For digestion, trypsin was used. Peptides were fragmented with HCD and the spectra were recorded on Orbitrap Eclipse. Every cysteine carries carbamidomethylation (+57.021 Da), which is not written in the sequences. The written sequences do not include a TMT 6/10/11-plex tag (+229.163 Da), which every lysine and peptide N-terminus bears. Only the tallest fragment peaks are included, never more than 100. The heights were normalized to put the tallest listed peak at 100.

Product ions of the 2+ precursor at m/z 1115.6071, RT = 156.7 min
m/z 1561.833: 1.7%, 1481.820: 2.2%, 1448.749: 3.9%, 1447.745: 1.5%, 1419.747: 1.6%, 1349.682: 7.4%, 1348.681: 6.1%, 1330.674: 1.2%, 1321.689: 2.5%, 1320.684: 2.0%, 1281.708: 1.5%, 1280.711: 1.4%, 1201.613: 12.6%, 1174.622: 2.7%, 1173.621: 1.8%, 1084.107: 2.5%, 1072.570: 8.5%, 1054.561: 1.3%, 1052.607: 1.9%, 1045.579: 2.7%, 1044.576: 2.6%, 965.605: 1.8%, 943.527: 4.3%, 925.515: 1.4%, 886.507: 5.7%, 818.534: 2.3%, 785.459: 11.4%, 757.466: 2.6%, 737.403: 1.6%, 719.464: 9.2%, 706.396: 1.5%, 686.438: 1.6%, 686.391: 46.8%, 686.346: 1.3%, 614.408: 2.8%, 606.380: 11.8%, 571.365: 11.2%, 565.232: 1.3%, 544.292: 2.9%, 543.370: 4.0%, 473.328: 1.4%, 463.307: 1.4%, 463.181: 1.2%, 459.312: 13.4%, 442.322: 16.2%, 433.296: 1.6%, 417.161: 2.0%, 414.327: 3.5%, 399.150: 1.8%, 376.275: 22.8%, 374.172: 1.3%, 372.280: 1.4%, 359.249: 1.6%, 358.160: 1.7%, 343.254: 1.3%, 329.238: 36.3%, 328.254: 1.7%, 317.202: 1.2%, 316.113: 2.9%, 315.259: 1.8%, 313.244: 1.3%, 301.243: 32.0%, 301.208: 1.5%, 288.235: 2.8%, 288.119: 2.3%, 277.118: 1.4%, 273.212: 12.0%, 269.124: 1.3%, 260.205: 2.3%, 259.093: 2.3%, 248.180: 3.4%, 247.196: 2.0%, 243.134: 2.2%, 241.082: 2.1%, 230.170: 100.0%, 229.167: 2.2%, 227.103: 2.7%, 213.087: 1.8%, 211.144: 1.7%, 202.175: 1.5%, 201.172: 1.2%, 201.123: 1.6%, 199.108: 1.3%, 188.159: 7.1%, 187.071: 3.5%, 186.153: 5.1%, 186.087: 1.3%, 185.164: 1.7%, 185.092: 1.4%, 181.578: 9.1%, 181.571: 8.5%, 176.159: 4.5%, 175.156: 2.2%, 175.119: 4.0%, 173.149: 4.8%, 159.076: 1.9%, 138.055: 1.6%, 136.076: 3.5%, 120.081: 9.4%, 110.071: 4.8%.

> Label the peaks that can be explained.
376.275 is y1 +K | 329.238 is b1 +V | 442.322 is b2 +L | 571.365 is b3 +E | 686.391 is b4 +D | 785.459 is b5 +V | 886.507 is b6 +T | 943.527 is b7 +G | 1072.570 is b8 +E | 1201.613 is b9 +E | 1348.681 is b10 +F | 1447.745 is b11 +V | 359.249 is y1-NH3 | 459.312 is y2-CH4SO | 606.380 is y3-CH4SO | 719.464 is y4-CH4SO | 818.534 is y5-CH4SO | 965.605 is y6-CH4SO | 1280.711 is y9-CH4SO | 925.515 is b7-H2O | 1054.561 is b8-H2O | 1330.674 is b10-H2O | 301.243 is a1 | 414.327 is a2 | 543.370 is a3 | 757.466 is a5 | 1044.576 is a8 | 1173.621 is a9 | 1320.684 is a10 | 1419.747 is a11 | 159.076 is internal TG | 187.071 is internal GE | 201.123 is internal VT | 241.082 is internal EE-H2O | 243.134 is internal LE | 259.093 is internal EE | 277.118 is internal EF | 288.119 is internal TGE | 316.113 is internal GEE | 358.160 is internal LED | 417.161 is internal TGEE | 463.181 is internal GEEF | 120.081 is imm F | 230.170 is cleaved tag | 1045.579 is a8 isotope | 1281.708 is y9-CH4SO isotope | 1321.689 is a10 isotope | 1349.682 is b10 isotope

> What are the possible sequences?
VLEDVTGEEFVLFM(+15.99)K (confidence 99%)